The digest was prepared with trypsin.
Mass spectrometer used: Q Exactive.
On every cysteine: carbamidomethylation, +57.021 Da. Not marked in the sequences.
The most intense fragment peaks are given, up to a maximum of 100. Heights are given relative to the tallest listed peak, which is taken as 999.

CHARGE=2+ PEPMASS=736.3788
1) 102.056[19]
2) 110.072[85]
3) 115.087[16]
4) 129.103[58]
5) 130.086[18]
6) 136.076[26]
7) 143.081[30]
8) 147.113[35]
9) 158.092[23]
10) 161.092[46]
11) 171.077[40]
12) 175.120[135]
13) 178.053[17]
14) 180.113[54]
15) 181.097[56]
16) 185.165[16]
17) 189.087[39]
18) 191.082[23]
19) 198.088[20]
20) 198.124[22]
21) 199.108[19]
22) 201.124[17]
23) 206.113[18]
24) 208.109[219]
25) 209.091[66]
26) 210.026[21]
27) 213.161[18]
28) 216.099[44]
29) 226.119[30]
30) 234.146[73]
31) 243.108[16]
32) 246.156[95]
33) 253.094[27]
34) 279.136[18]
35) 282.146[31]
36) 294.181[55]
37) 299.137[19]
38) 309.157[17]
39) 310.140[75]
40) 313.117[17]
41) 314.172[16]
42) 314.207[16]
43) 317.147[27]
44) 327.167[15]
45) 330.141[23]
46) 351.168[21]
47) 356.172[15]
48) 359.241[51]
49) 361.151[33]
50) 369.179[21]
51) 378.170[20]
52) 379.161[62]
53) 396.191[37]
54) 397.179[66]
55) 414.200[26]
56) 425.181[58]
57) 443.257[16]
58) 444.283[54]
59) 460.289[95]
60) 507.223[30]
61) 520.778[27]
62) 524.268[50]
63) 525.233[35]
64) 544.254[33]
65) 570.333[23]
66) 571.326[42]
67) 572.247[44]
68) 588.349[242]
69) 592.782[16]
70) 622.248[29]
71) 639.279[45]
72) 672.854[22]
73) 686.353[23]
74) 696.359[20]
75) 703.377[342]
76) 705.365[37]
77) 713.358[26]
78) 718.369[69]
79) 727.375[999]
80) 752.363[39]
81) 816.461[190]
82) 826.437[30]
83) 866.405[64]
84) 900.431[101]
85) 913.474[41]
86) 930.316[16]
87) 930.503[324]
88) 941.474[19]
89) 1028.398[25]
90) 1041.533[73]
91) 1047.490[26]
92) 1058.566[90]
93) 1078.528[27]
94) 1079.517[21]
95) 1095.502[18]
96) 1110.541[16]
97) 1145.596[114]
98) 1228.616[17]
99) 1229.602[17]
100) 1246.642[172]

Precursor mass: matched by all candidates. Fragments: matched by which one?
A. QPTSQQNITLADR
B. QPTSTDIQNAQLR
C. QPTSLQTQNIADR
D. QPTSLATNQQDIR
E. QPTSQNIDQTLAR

E. Series b and y, matched ions: 8 for A, 7 for B, 7 for C, 8 for D and 14 for E.

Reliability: near certain
Annotation: 158.09 (y1-NH3) | 161.09 (internal TS-CO) | 171.08 (internal TS-H2O) | 175.12 (y1) | 181.10 (internal PT-H2O) | 189.09 (internal TS) | 198.09 (internal SQ-H2O) | 198.12 (a2) | 199.11 (internal PT) | 208.11 (b2-H2O) | 209.09 (b2-NH3) | 216.10 (internal SQ) | 226.12 (b2) | 243.11 (internal QN) | 246.16 (y2) | 299.14 (internal TSQ-H2O) | 309.16 (b3-H2O) | 310.14 (b3-NH3) | 317.15 (internal TSQ) | 327.17 (b3) | 330.14 (internal SQN) | 359.24 (y3) | 396.19 (b4-H2O) | 414.20 (b4) | 460.29 (y4) | 520.78 (y9-H2O 2+) | 525.23 (b5-NH3) | 570.33 (y5-H2O) | 571.33 (y5-NH3) | 588.35 (y5) | 639.28 (b6-NH3) | 686.35 (y6-NH3) | 703.38 (y6) | 727.38 (parent-H2O 2+) | 752.36 (b7-NH3) | 816.46 (y7) | 866.41 (b8-H2O) | 913.47 (y8-NH3) | 930.50 (y8) | 1041.53 (y9-NH3) | 1058.57 (y9) | 1095.50 (b10-H2O) | 1145.60 (y10) | 1246.64 (y11)